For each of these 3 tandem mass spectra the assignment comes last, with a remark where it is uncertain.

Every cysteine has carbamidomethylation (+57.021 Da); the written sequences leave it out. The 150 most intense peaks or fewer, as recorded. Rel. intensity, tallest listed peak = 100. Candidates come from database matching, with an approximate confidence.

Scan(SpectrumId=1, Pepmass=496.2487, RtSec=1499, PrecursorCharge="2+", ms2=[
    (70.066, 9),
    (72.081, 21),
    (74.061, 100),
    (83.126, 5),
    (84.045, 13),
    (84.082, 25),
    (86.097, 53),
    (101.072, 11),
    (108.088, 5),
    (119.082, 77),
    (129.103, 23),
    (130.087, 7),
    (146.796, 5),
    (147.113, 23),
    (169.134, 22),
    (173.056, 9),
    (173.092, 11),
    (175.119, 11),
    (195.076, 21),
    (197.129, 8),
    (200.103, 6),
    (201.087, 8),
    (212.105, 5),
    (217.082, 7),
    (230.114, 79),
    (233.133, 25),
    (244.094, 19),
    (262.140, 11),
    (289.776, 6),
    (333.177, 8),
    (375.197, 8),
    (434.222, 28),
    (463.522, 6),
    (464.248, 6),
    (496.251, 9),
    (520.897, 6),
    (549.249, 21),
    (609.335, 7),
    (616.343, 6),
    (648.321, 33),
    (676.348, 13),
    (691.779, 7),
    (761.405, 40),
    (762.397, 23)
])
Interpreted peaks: y1+ +K at 147.113, y2+ +D at 262.140, y3+ +A at 333.177, y4+ +T at 434.222, y5+ +D at 549.249, y6+ +V at 648.321, y7+ +L at 761.405, b2+ +TQ at 230.114, y1-H2O+ at 129.103, y1-NH3+ at 130.087, b2-H2O+ at 212.105, a1+ at 74.061, internal-TA at 173.092, internal-DT at 217.082, imm V at 72.081, imm Q-NH3 at 84.045, imm K-NH3 at 84.082, imm L/I at 86.097, imm Q at 101.072
Ranked matches:
#1 TQLVDTADK selected as M+1 (confidence 80%)
#2 TQ[Deamidated]LVDTADK (confidence 10%)
The 1 Da shift has two readings: isotope or deamidation.

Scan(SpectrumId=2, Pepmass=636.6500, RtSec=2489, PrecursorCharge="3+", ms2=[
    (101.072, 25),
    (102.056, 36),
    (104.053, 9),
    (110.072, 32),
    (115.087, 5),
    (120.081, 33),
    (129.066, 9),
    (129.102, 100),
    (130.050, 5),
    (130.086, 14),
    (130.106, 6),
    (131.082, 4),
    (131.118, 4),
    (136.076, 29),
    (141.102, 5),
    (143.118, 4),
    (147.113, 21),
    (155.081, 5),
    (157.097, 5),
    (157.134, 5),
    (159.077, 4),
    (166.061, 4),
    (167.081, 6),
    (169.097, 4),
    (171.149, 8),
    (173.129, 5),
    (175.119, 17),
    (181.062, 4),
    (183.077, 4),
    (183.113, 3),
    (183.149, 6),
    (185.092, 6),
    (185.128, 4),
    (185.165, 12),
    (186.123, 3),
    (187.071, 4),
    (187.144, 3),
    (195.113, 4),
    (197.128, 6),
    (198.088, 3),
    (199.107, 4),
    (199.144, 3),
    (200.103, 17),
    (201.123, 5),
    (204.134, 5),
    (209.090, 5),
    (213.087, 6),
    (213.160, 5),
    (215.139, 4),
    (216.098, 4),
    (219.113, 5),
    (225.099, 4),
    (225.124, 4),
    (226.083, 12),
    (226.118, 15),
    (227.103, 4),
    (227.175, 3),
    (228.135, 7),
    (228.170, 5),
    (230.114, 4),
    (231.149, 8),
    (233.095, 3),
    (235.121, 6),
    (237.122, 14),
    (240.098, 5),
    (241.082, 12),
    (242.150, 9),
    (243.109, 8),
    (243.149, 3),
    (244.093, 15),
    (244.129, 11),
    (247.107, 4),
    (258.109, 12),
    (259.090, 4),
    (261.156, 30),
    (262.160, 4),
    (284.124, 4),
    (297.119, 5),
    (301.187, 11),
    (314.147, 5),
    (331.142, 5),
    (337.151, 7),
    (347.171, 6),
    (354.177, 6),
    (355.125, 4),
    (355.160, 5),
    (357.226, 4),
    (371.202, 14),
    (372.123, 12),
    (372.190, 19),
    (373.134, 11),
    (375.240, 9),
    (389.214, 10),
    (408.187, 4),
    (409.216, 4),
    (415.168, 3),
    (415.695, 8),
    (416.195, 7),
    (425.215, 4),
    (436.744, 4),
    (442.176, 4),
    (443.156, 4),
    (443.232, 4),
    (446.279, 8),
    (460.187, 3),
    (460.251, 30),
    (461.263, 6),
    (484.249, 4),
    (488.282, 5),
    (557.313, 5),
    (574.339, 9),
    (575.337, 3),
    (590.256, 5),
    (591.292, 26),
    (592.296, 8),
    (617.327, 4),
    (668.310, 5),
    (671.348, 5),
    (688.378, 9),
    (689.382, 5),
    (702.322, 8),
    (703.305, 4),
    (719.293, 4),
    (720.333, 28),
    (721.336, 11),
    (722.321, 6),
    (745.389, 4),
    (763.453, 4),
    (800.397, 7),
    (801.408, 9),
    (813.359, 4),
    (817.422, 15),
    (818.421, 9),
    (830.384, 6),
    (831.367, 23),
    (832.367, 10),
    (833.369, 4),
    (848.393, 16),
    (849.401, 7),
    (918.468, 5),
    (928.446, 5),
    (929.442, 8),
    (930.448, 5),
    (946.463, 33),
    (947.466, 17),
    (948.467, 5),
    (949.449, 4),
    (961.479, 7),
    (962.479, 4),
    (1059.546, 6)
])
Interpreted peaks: y1+ +K at 147.113, y2+ +N at 261.156, y2++ at 131.082, y3+ +Q at 389.214, y3++ at 195.113, y4+ +A at 460.251, y5+ +M at 591.292, y6+ +E at 720.333, y7+ +Q at 848.393, y8+ +I at 961.479, b2+ +KV at 228.170, b3+ +F at 375.240, b4+ +A at 446.279, b5+ +Q at 574.339, b6+ +N at 688.378, b7+ +E at 817.422, b7++ at 409.216, b8+ +E at 946.463, b9+ +I at 1059.546, y1-H2O+ at 129.102, y1-NH3+ at 130.086, y2-NH3+ at 244.129, y3-H2O+ at 371.202, y3-NH3+ at 372.190, y6-H2O+ at 702.322, y6-NH3+ at 703.305, y7-H2O+ at 830.384, y7-NH3+ at 831.367, y7-H2O++ at 415.695, b3-H2O+ at 357.226, b5-NH3+ at 557.313, b6-NH3+ at 671.348, b7-NH3+ at 800.397, b8-H2O+ at 928.446, b8-NH3+ at 929.442, a8+ at 918.468, internal-AQN at 314.147, internal-MAQ at 331.142, internal-FAQ at 347.171, internal-NEE-H2O at 355.125, internal-NEE at 373.134, internal-QEMA at 460.187, imm Q at 101.072, imm E at 102.056, imm M at 104.053, imm F at 120.081, y1-H2O+ iso1 at 130.106, y2+ iso1 at 262.160, y7-H2O++ iso1 at 416.195, b5+ iso1 at 575.337, y5+ iso1 at 592.296, b6+ iso1 at 689.382, y6+ iso1 at 721.336, b7+ iso1 at 818.421, y7-NH3+ iso1 at 832.367, y7-NH3+ iso2 at 833.369, y7+ iso1 at 849.401, b8-NH3+ iso1 at 930.448, b8+ iso1 at 947.466, b8+ iso2 at 948.467, y8+ iso1 at 962.479
Ranked matches:
#1 KVFAQNEEIQEMAQNK selected as M+1 (confidence 90%)

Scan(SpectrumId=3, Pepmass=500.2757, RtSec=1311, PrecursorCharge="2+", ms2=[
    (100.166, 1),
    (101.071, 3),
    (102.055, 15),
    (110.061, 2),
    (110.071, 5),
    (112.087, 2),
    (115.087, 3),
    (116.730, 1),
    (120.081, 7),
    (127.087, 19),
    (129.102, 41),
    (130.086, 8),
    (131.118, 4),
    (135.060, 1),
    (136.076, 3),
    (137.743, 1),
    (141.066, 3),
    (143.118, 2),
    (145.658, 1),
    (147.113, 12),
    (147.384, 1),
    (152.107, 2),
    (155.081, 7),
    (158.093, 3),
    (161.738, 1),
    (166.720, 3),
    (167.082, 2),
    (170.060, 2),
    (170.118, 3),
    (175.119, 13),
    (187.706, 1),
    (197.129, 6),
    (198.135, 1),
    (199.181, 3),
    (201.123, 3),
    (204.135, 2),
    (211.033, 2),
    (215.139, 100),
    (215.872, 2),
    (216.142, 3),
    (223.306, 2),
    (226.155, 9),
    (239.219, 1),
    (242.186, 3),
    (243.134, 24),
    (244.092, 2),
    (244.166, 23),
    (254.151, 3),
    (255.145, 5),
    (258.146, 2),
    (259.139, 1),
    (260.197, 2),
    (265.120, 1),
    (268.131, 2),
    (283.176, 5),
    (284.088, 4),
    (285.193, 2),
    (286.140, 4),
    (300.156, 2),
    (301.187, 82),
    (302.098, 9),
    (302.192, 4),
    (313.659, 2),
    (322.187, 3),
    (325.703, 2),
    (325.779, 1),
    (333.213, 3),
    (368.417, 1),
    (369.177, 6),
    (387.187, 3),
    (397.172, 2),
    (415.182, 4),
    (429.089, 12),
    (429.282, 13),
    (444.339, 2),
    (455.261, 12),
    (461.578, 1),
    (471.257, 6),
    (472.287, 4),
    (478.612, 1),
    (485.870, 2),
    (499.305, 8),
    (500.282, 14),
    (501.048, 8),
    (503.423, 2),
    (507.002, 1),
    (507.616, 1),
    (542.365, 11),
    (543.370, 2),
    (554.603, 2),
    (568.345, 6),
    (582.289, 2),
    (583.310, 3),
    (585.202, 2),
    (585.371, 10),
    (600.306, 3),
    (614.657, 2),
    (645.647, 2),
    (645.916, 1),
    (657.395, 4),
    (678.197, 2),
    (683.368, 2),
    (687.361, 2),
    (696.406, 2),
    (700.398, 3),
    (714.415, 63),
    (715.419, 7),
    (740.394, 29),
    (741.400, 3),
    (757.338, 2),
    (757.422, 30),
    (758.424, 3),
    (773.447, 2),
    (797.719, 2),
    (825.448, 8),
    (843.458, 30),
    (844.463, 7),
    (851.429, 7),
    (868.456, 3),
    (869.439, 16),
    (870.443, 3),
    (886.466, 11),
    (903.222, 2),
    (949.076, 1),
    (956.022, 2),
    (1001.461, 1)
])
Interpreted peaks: y1+ +K at 147.113, y2+ +P at 244.166, y3+ +G at 301.187, y4+ +K at 429.282, y5+ +L at 542.365, y6+ +D at 657.395, y7+ +G at 714.415, y8+ +E at 843.458, b2+ +[Carbamyl]-LE at 286.140, y1-NH3+ at 130.086, y2-H2O+ at 226.155, y3-H2O+ at 283.176, y7-H2O+ at 696.406, y8-H2O+ at 825.448, b2-H2O+ at 268.131, a1+ at 129.102, a2+ at 258.146, internal-EGD-H2O at 284.088, internal-EGD at 302.098, internal-EGDL at 415.182, imm E at 102.055, y3+ iso1 at 302.192, y5+ iso1 at 543.370, y7+ iso1 at 715.419, y8+ iso1 at 844.463
Ranked matches:
#1 [Carbamyl]-LEGDLKGPK (confidence 40%)
#2 [Carbamyl]-IEGDLKGPK (confidence 40%)
#3 LEGDLK[Carbamyl]GPK (confidence 15%)

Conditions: Organism of origin: Homo sapiens. The digestion used trypsin. Fragmentation mode: HCD.